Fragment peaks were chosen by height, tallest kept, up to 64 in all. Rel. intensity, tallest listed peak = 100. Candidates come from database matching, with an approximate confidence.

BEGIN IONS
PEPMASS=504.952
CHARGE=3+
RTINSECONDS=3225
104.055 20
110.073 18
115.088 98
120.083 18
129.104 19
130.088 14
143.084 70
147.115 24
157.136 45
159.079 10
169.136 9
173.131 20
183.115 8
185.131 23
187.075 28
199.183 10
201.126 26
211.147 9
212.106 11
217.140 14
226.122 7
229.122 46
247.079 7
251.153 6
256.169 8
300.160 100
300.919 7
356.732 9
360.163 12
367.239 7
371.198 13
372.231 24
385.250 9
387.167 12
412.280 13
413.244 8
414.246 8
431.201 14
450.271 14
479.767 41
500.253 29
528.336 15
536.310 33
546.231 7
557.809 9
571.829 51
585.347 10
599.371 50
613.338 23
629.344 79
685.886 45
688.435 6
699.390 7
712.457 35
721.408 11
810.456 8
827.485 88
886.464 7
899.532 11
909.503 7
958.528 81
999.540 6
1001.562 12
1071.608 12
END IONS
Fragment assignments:
147.12: y_1 +K
372.23: y_3 +PQ
528.34: y_4 +R
599.37: y_5 +A
712.46: y_6 +I
356.73: y_6 2+
827.49: y_7 +D
414.25: y_7 2+
958.53: y_8 +M
479.77: y_8 2+
1071.61: y_9 +L
536.31: y_9 2+
571.83: y_10 2+ +A
629.34: y_11 2+ +D
685.89: y_12 2+ +L
721.41: y_13 2+ +A
143.08: b_2 +AA
256.17: b_3 +L
371.20: b_4 +D
129.10: y_1-H2O
130.09: y_1-NH3
810.46: y_7-NH3
115.09: a_2
157.14: internal AL-CO
159.08: internal DA-CO
185.13: internal AL
187.08: internal DA
201.13: internal LD-CO
226.12: internal PQ
229.12: internal LD
247.08: internal MD
300.16: internal ALD
360.16: internal LMD
413.24: internal LDAL
431.20: internal DALM
104.06: imm M
Likeliest peptide: AALDALMDIARPQK
Assignment confidence: 0.99
Calculated monoisotopic mass: 1511.8130 Da
Explained intensity: 79%
Source protein: Bifunctional protein PyrR (pyrR, A0A4R9CFH5)
Residues: 118-131
Observed mass: 1511.834 Da
Order taken from the database: P12-Q13

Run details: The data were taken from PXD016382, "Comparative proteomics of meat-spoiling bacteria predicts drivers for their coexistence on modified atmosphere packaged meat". Sample details: material: bacterial cells; medium: meat simulation medium; time: exponential growth phase. The proteins had been digested by trypsin. MS/MS on Q Exactive HF-X, fragmentation by HCD.